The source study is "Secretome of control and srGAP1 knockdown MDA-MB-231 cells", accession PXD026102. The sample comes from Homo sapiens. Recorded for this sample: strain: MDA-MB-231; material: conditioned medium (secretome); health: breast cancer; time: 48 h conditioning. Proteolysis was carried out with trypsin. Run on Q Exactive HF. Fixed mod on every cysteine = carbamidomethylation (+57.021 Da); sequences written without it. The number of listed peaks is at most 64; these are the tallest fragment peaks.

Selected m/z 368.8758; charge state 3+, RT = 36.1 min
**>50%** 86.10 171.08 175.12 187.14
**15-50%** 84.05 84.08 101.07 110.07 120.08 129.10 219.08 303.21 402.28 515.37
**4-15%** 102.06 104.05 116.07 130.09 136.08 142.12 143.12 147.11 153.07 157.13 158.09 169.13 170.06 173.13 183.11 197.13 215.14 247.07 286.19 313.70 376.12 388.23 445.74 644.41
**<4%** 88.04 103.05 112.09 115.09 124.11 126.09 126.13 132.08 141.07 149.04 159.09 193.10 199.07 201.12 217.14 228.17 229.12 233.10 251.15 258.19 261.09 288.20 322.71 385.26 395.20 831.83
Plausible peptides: {"TIDMELVKR": "99%"}
Chemical formula: C47H85N13O15S
Calculated monoisotopic mass: 1103.6009 Da
Precursor error: +4.2 ppm
Explained intensity: 63%
Bonds covered: 7 of 8
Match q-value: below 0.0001
Protein: Transforming growth factor beta-1 proprotein (TGFB1, P01137)
Protein positions: 35-43
Precursor neutral mass: 1103.606 Da
Residues the ladder does not order: T1-I2
Interpreted peaks:
a2 187.14
Imm-L/I 86.10
y1 175.12
int. DM-CO 219.08
Imm-E-H2O 84.05
y4 515.37
y3 402.28
Imm-K-NH3 84.08
y2 303.21
y5 644.41
Imm-M 104.05
y5-H2O^2 313.70
int. DME 376.12
y6^2 388.23
b2-H2O 197.13
y2-NH3 286.19
y7^2 445.74
y1-NH3 158.09
b2 215.14
Imm-E 102.06
int. DM 247.07
int. ID-CO 201.12
Imm-D 88.04
int. ID 229.12
y5^2 322.71
int. ME 261.09
int. ME-CO 233.10
Imm-R-NH3 112.09
int. VK 228.17
y4^2 258.19
y3-NH3 385.26